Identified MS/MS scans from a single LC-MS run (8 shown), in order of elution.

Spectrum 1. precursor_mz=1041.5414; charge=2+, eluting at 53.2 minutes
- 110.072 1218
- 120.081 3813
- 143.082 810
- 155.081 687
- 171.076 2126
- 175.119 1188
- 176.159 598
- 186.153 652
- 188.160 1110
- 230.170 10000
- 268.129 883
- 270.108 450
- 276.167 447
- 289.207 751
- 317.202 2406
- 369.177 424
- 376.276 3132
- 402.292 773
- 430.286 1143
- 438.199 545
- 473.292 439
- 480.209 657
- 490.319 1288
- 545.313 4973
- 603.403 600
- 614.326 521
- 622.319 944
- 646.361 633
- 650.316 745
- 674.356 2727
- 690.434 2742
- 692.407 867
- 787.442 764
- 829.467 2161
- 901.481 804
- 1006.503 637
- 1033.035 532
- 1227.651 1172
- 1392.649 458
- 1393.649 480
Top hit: [TMT6plex]-SIDELNSAW[Dioxidation]DSLNK[TMT6plex] (confidence 0.85); or another sequence or form (confidence 0.15)
Calculated mass: 2081.0683 Da
Intensity explained: 62%
Bonds covered: 10 of 13
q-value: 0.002
Observed mass: 2081.068 Da
Residues whose order the peaks leave open: S7-D10
Fragment ions:
- 110.072 1218 "unknown"
- 120.081 3813 "unknown"
- 143.082 810 "unknown"
- 155.081 687 "unknown"
- 171.076 2126 "unknown"
- 175.119 1188 "unknown"
- 176.159 598 "unknown"
- 186.153 652 "unknown"
- 188.160 1110 "unknown"
- 230.170 10000 "whole tag"
- 268.129 883 "unknown"
- 270.108 450 "unknown"
- 276.167 447 "unknown"
- 289.207 751 "a1"
- 317.202 2406 "b1"
- 369.177 424 "unknown"
- 376.276 3132 "y1"
- 402.292 773 "a2"
- 430.286 1143 "b2"
- 438.199 545 "unknown"
- 473.292 439 "y2-NH3"
- 480.209 657 "unknown"
- 490.319 1288 "y2"
- 545.313 4973 "b3"
- 603.403 600 "y3"
- 614.326 521 "unknown"
- 622.319 944 "unknown"
- 646.361 633 "a4"
- 650.316 745 "unknown"
- 674.356 2727 "b4"
- 690.434 2742 "y4"
- 692.407 867 "unknown"
- 787.442 764 "b5"
- 829.467 2161 "unknown"
- 901.481 804 "b6"
- 1006.503 637 "y6-NH3"
- 1033.035 532 "precursor-NH3++"
- 1227.651 1172 "unknown"
- 1392.649 458 "b10"
- 1393.649 480 "b10 iso1"

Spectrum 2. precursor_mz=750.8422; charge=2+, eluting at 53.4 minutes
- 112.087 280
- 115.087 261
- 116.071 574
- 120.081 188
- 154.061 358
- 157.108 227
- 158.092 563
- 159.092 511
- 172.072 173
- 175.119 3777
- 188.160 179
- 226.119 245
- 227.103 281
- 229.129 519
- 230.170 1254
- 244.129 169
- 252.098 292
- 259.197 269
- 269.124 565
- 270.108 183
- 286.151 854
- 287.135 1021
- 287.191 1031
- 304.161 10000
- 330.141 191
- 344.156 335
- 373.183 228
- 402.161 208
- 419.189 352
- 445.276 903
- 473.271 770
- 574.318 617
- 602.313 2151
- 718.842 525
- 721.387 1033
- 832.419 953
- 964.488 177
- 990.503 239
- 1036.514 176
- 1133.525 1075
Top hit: [TMT6plex]-GWEFM[Oxidation]WN[Deamidated]ER (confidence 0.90); or [TMT6plex]-GWEFMW[Oxidation]N[Deamidated]ER (confidence 0.10)
Calculated mass: 1499.6706 Da
Intensity explained: 82%
Bonds covered: 6 of 8
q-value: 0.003
Observed mass: 1499.670 Da
Residues whose order the peaks leave open: F4-W6
Fragment ions (top candidate):
- 112.087 280 "imm. R-NH3"
- 115.087 261 "unknown"
- 116.071 574 "unknown"
- 120.081 188 "imm. F"
- 154.061 358 "unknown"
- 157.108 227 "y1-H2O"
- 158.092 563 "y1-NH3"
- 159.092 511 "imm. W"
- 172.072 173 "unknown"
- 175.119 3777 "y1"
- 188.160 179 "unknown"
- 226.119 245 "unknown"
- 227.103 281 "unknown"
- 229.129 519 "unknown"
- 230.170 1254 "whole tag"
- 244.129 169 "unknown"
- 252.098 292 "unknown"
- 259.197 269 "a1"
- 269.124 565 "unknown"
- 270.108 183 "unknown"
- 286.151 854 "y2-H2O"
- 287.135 1021 "y2-NH3"
- 287.191 1031 "b1"
- 304.161 10000 "y2"
- 330.141 191 "unknown"
- 344.156 335 "unknown"
- 373.183 228 "unknown"
- 402.161 208 "y3-NH3"
- 419.189 352 "y3"
- 445.276 903 "a2"
- 473.271 770 "b2"
- 574.318 617 "a3"
- 602.313 2151 "b3"
- 718.842 525 "precursor-CH4SO++"
- 721.387 1033 "unknown"
- 832.419 953 "b5-CH4SO"
- 964.488 177 "unknown"
- 990.503 239 "unknown"
- 1036.514 176 "unknown"
- 1133.525 1075 "b7-CH4SO"

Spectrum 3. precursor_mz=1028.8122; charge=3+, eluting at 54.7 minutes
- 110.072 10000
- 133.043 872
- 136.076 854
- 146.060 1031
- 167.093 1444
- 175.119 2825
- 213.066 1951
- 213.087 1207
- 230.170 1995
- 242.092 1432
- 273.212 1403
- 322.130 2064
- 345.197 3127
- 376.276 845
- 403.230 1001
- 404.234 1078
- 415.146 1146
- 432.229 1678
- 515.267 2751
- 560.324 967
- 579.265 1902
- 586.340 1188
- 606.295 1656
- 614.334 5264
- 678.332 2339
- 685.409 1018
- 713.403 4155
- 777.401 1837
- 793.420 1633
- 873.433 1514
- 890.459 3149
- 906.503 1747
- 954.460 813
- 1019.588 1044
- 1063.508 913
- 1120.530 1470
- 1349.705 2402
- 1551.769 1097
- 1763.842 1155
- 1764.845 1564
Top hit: [TMT6plex]-DSM[Oxidation]VVC[Carbamidomethyl]W[Trp->Kynurenin]GHPDSDGGSEIINYIVER (confidence 0.85); or another sequence or form (confidence 0.15)
Calculated mass: 3083.4167 Da
Intensity explained: 76%
Bonds covered: 13 of 24
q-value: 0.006
Observed mass: 3083.415 Da
Residues whose order the peaks leave open: C6-H9, P10-D11, S12-D13, G14-E17, N20-I22, V23-E24
Fragment ions:
- 110.072 10000 "imm. H"
- 133.043 872 "imm. C(cam)"
- 136.076 854 "imm. Y"
- 146.060 1031 "unknown"
- 167.093 1444 "unknown"
- 175.119 2825 "y1"
- 213.066 1951 "unknown"
- 213.087 1207 "int(PD)"
- 230.170 1995 "whole tag"
- 242.092 1432 "unknown"
- 273.212 1403 "unknown"
- 322.130 2064 "unknown"
- 345.197 3127 "b1"
- 376.276 845 "unknown"
- 403.230 1001 "y3"
- 404.234 1078 "a2"
- 415.146 1146 "int(PDSD)"
- 432.229 1678 "b2"
- 515.267 2751 "b3-CH4SO"
- 560.324 967 "unknown"
- 579.265 1902 "b3"
- 586.340 1188 "unknown"
- 606.295 1656 "unknown"
- 614.334 5264 "b4-CH4SO"
- 678.332 2339 "b4"
- 685.409 1018 "unknown"
- 713.403 4155 "b5-CH4SO"
- 777.401 1837 "b5"
- 793.420 1633 "y6"
- 873.433 1514 "b6-CH4SO"
- 890.459 3149 "unknown"
- 906.503 1747 "y7"
- 954.460 813 "unknown"
- 1019.588 1044 "y8"
- 1063.508 913 "b7-CH4SO"
- 1120.530 1470 "b8-CH4SO"
- 1349.705 2402 "y12"
- 1551.769 1097 "y14"
- 1763.842 1155 "y16"
- 1764.845 1564 "y16 iso1"

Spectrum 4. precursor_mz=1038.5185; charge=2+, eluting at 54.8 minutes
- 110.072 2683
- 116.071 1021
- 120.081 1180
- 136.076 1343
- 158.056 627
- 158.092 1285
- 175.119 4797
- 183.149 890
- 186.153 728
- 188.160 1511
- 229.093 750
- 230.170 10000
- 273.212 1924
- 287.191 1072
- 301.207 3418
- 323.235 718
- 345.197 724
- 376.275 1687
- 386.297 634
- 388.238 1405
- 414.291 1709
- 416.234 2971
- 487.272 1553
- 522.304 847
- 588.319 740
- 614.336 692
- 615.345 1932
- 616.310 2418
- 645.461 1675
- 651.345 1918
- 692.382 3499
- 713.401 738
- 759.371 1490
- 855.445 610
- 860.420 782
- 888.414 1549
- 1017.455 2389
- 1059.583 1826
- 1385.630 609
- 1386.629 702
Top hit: [TMT6plex]-GEAEE[Methyl]EEPFSLPLTER (confidence 0.85); or another sequence or form (confidence 0.15)
Calculated mass: 2075.0262 Da
Intensity explained: 54%
Bonds covered: 9 of 15
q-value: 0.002
Observed mass: 2075.022 Da
Residues whose order the peaks leave open: P8-L11, P12-E15
Fragment ions:
- 110.072 2683 "unknown"
- 116.071 1021 "unknown"
- 120.081 1180 "imm. F"
- 136.076 1343 "unknown"
- 158.056 627 "unknown"
- 158.092 1285 "y1-NH3"
- 175.119 4797 "y1"
- 183.149 890 "unknown"
- 186.153 728 "unknown"
- 188.160 1511 "unknown"
- 229.093 750 "unknown"
- 230.170 10000 "whole tag"
- 273.212 1924 "unknown"
- 287.191 1072 "b1"
- 301.207 3418 "unknown"
- 323.235 718 "unknown"
- 345.197 724 "unknown"
- 376.275 1687 "unknown"
- 386.297 634 "unknown"
- 388.238 1405 "a2"
- 414.291 1709 "unknown"
- 416.234 2971 "b2"
- 487.272 1553 "b3"
- 522.304 847 "unknown"
- 588.319 740 "a4"
- 614.336 692 "unknown"
- 615.345 1932 "y5"
- 616.310 2418 "b4"
- 645.461 1675 "unknown"
- 651.345 1918 "unknown"
- 692.382 3499 "unknown"
- 713.401 738 "unknown"
- 759.371 1490 "b5"
- 855.445 610 "unknown"
- 860.420 782 "a6"
- 888.414 1549 "b6"
- 1017.455 2389 "b7"
- 1059.583 1826 "y9"
- 1385.630 609 "unknown"
- 1386.629 702 "unknown"

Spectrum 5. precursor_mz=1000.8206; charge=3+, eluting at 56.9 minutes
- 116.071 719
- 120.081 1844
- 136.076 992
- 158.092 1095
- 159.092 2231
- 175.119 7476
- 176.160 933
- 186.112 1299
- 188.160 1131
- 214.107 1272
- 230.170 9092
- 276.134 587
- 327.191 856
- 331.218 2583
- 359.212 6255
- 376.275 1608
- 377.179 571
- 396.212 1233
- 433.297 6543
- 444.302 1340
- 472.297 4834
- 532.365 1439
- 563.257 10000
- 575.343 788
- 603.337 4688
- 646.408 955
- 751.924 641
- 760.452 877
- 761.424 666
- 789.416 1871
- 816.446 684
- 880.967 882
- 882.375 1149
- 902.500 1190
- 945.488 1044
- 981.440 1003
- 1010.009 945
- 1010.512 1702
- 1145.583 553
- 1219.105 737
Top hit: [TMT6plex]-ELMWLNEK[TMT6plex]EEEEVGFDWSDR picked at isotope +1 (confidence 0.99)
Calculated mass: 2998.4424 Da
Intensity explained: 76%
Bonds covered: 15 of 19
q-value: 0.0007
Observed mass: 2999.440 Da (M+1 peak)
Residues whose order the peaks leave open: N6-E7, G14-D16, S18-D19
Fragment ions:
- 116.071 719 "unknown"
- 120.081 1844 "imm. F"
- 136.076 992 "unknown"
- 158.092 1095 "y1-NH3"
- 159.092 2231 "imm. W"
- 175.119 7476 "y1"
- 176.160 933 "unknown"
- 186.112 1299 "unknown"
- 188.160 1131 "unknown"
- 214.107 1272 "unknown"
- 230.170 9092 "whole tag"
- 276.134 587 "unknown"
- 327.191 856 "unknown"
- 331.218 2583 "a1"
- 359.212 6255 "b1"
- 376.275 1608 "unknown"
- 377.179 571 "y3"
- 396.212 1233 "unknown"
- 433.297 6543 "unknown"
- 444.302 1340 "a2"
- 472.297 4834 "b2"
- 532.365 1439 "unknown"
- 563.257 10000 "y4"
- 575.343 788 "a3"
- 603.337 4688 "b3"
- 646.408 955 "unknown"
- 751.924 641 "b8++"
- 760.452 877 "unknown"
- 761.424 666 "a4"
- 789.416 1871 "b4"
- 816.446 684 "b9++"
- 880.967 882 "b10++"
- 882.375 1149 "y7"
- 902.500 1190 "b5"
- 945.488 1044 "b11++"
- 981.440 1003 "y8"
- 1010.009 945 "b12++"
- 1010.512 1702 "b12++ iso1"
- 1145.583 553 "b7"
- 1219.105 737 "b16++"

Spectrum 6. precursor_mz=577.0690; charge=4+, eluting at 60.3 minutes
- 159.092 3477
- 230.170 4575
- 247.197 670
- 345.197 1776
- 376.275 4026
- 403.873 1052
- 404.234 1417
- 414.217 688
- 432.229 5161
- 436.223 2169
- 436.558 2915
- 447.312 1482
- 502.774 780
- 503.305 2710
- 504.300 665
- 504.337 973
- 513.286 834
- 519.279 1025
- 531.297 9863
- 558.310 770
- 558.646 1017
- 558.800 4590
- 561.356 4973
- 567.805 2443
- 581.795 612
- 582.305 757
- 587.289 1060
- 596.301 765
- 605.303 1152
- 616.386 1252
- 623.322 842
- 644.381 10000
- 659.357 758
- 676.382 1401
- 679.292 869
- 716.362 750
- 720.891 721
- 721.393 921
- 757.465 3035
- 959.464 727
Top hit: [TMT6plex]-DSVLLVWEPPIIDGGAK[TMT6plex] with a calcium ion in place of two protons (+37.947 Da) (unlocalised) (confidence 0.90)
Observed mass: 2304.247 Da
Fragment ions:
- 159.092 3477 "imm. W"
- 230.170 4575 "whole tag"
- 247.197 670 "unknown"
- 345.197 1776 "b1"
- 376.275 4026 "y1"
- 403.873 1052 "unknown"
- 404.234 1417 "a2"
- 414.217 688 "unknown"
- 432.229 5161 "b2"
- 436.223 2169 "unknown"
- 436.558 2915 "unknown"
- 447.312 1482 "y2"
- 502.774 780 "unknown"
- 503.305 2710 "a3"
- 504.300 665 "unknown"
- 504.337 973 "y3"
- 513.286 834 "b3-H2O"
- 519.279 1025 "y8++"
- 531.297 9863 "b3"
- 558.310 770 "unknown"
- 558.646 1017 "unknown"
- 558.800 4590 "y9-H2O++"
- 561.356 4973 "y4"
- 567.805 2443 "y9++"
- 581.795 612 "unknown"
- 582.305 757 "unknown"
- 587.289 1060 "unknown"
- 596.301 765 "unknown"
- 605.303 1152 "unknown"
- 616.386 1252 "a4"
- 623.322 842 "y10-H2O++"
- 644.381 10000 "b4"
- 659.357 758 "unknown"
- 676.382 1401 "unknown"
- 679.292 869 "unknown"
- 716.362 750 "y11-H2O++"
- 720.891 721 "unknown"
- 721.393 921 "unknown"
- 757.465 3035 "b5"
- 959.464 727 "unknown"

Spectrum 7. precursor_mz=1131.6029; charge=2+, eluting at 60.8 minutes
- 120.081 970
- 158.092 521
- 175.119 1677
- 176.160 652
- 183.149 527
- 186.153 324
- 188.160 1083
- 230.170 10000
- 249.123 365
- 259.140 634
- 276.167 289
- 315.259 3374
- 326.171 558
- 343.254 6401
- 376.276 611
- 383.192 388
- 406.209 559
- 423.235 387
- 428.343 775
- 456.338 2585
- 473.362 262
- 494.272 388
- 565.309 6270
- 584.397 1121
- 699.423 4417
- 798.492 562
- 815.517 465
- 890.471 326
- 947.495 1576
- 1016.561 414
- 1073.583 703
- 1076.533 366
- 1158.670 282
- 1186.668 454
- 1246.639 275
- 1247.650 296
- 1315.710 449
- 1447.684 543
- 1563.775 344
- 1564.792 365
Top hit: [TMT6plex]-LIQDVW[Dioxidation]GIEGPIDAAFTR (confidence 0.90)
Calculated mass: 2261.1895 Da
Intensity explained: 92%
Bonds covered: 15 of 17
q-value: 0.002
Observed mass: 2261.191 Da
Residues whose order the peaks leave open: P11-D13
Fragment ions:
- 120.081 970 "imm. F"
- 158.092 521 "y1-NH3"
- 175.119 1677 "y1"
- 176.160 652 "unknown"
- 183.149 527 "unknown"
- 186.153 324 "unknown"
- 188.160 1083 "unknown"
- 230.170 10000 "whole tag"
- 249.123 365 "int(FT)"
- 259.140 634 "y2-NH3"
- 276.167 289 "y2"
- 315.259 3374 "a1"
- 326.171 558 "int(PID)"
- 343.254 6401 "b1"
- 376.276 611 "unknown"
- 383.192 388 "int(GPID)"
- 406.209 559 "y3-NH3"
- 423.235 387 "y3"
- 428.343 775 "a2"
- 456.338 2585 "b2"
- 473.362 262 "unknown"
- 494.272 388 "y4"
- 565.309 6270 "y5"
- 584.397 1121 "b3"
- 699.423 4417 "b4"
- 798.492 562 "b5"
- 815.517 465 "unknown"
- 890.471 326 "y8"
- 947.495 1576 "y9"
- 1016.561 414 "b6"
- 1073.583 703 "b7"
- 1076.533 366 "y10"
- 1158.670 282 "a8"
- 1186.668 454 "b8"
- 1246.639 275 "y12"
- 1247.650 296 "y12 iso1"
- 1315.710 449 "b9"
- 1447.684 543 "y13-NH3"
- 1563.775 344 "y14"
- 1564.792 365 "unknown"

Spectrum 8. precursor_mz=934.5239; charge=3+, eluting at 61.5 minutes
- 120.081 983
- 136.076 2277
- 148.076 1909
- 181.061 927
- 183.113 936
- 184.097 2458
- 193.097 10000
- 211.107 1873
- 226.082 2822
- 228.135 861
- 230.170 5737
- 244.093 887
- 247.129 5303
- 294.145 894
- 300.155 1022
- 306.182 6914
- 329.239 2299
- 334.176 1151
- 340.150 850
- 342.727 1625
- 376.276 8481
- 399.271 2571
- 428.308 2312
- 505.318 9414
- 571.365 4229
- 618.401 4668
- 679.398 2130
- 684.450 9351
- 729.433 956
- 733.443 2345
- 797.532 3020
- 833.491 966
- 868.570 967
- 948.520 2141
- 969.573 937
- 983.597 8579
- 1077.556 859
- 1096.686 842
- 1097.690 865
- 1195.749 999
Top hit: [TMT6plex]-VVE[Methyl]LLADIVQNSSLEDSQIEK[TMT6plex] (confidence 0.90)
Calculated mass: 2800.5476 Da
Intensity explained: 58%
Bonds covered: 15 of 20
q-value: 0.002
Observed mass: 2800.550 Da
Residues whose order the peaks leave open: Q10-L14, S17-Q18
Fragment ions:
- 120.081 983 "unknown"
- 136.076 2277 "unknown"
- 148.076 1909 "unknown"
- 181.061 927 "unknown"
- 183.113 936 "unknown"
- 184.097 2458 "unknown"
- 193.097 10000 "unknown"
- 211.107 1873 "unknown"
- 226.082 2822 "unknown"
- 228.135 861 "int(VQ)"
- 230.170 5737 "whole tag"
- 244.093 887 "unknown"
- 247.129 5303 "unknown"
- 294.145 894 "unknown"
- 300.155 1022 "int(LAD)"
- 306.182 6914 "unknown"
- 329.239 2299 "b1"
- 334.176 1151 "unknown"
- 340.150 850 "unknown"
- 342.727 1625 "unknown"
- 376.276 8481 "y1"
- 399.271 2571 "unknown"
- 428.308 2312 "b2"
- 505.318 9414 "y2"
- 571.365 4229 "b3"
- 618.401 4668 "y3"
- 679.398 2130 "unknown"
- 684.450 9351 "b4"
- 729.433 956 "y4-NH3"
- 733.443 2345 "unknown"
- 797.532 3020 "b5"
- 833.491 966 "y5"
- 868.570 967 "b6"
- 948.520 2141 "y6"
- 969.573 937 "unknown"
- 983.597 8579 "b7"
- 1077.556 859 "y7"
- 1096.686 842 "b8"
- 1097.690 865 "b8 iso1"
- 1195.749 999 "b9"

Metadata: Species of origin: Mus musculus. Digestion enzyme: trypsin. Instrument: Q Exactive (fragmentation by HCD).